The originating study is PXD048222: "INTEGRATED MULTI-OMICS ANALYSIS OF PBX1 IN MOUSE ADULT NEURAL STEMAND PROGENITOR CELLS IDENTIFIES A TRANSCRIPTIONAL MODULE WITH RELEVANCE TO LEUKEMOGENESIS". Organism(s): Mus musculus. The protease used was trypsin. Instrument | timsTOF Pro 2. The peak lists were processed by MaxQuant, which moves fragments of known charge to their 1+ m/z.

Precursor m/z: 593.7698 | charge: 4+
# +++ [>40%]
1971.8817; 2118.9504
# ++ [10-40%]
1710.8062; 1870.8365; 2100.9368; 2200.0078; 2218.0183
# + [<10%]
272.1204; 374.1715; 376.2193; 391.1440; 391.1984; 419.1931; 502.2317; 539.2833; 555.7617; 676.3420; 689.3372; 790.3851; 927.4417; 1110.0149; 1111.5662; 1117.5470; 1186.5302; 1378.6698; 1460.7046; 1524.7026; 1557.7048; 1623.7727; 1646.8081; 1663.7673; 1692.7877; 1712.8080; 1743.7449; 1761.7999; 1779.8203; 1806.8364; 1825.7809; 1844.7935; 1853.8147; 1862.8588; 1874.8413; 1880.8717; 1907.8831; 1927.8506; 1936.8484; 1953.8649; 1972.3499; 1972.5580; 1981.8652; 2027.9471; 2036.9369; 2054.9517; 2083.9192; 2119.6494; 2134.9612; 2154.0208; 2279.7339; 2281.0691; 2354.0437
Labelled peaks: nothing assigned
Proposed peptide: none found
Precursor neutral mass: 2371.050 Da